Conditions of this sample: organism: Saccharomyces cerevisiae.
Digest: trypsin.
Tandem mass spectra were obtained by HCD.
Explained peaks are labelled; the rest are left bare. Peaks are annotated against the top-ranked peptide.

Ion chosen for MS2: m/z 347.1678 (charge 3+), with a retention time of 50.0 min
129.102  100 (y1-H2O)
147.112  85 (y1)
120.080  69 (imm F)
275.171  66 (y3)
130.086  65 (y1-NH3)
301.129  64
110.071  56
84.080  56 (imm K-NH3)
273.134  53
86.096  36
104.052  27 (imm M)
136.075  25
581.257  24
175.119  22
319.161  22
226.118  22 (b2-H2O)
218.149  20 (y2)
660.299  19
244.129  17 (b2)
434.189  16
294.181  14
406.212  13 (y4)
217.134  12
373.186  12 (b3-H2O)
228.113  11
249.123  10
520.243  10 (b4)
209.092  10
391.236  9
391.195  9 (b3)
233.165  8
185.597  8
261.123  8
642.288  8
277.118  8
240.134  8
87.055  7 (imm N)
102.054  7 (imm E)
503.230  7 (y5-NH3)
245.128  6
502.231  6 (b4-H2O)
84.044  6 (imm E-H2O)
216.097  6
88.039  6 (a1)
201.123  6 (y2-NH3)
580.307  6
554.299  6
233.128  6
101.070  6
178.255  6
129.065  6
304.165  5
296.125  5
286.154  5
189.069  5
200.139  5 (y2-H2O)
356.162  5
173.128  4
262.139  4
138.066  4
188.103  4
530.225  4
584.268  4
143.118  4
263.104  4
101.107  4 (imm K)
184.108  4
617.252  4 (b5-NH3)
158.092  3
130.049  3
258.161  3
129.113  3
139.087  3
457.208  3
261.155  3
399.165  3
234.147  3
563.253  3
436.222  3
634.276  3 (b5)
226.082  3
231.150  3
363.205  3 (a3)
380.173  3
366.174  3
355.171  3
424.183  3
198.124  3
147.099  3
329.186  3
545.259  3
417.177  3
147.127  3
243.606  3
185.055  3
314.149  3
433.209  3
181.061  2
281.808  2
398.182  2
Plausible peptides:
  DKFENMGAK [high, 99%]
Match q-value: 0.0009; Measured neutral mass: 1038.482 Da; Order taken from the database: D1-K2